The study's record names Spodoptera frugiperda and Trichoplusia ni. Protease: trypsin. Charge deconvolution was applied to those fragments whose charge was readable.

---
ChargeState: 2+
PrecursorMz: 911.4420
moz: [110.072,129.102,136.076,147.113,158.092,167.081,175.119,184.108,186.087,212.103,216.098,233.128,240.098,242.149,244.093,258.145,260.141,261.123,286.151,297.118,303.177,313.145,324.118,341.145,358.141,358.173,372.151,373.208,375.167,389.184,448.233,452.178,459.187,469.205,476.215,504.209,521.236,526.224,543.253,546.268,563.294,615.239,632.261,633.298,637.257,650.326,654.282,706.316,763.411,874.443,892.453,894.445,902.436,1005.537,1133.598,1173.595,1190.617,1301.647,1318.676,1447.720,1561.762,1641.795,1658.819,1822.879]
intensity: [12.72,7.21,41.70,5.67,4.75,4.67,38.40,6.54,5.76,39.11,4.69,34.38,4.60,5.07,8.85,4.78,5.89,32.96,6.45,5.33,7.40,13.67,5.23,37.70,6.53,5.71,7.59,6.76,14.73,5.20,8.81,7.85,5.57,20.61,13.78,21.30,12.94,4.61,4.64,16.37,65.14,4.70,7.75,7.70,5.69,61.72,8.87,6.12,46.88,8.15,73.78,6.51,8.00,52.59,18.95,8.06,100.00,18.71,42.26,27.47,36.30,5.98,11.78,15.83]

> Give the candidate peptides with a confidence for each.
YPNEQGQIELSPYQR [0.99]

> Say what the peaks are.
imm. Y: 136.08
y1-NH3: 158.09
y1: 175.12
int(PN-CO): 184.11
int(QG): 186.09
int(PN): 212.10
int(NE-CO): 216.10
a2: 233.13
int(QI): 242.15
int(NE): 244.09
b2: 261.12
y2-NH3: 286.15
y2: 303.18
int(PNE): 341.15
b3-NH3: 358.14
int(NEQ): 372.15
b3: 375.17
int(PYQ): 389.18
y3-H2O: 448.23
int(PNEQ): 469.21
a4: 476.22
b4: 504.21
int(PNEQG): 526.22
y4-NH3: 546.27
y4: 563.29
b5-NH3: 615.24
y5-NH3: 633.30
y5: 650.33
int(PNEQGQ): 654.28
y6: 763.41
y7-H2O: 874.44
y7: 892.45
prec-H2O++: 902.44
y8: 1005.54
y9: 1133.60
y10-NH3: 1173.60
y10: 1190.62
y11-NH3: 1301.65
y11: 1318.68
y12: 1447.72
y13: 1561.76
y14-NH3: 1641.80
y14: 1658.82

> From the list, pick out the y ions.
y1, y2, y4, y5, y6, y7, y8, y9, y10, y11, y12, y13 and y14.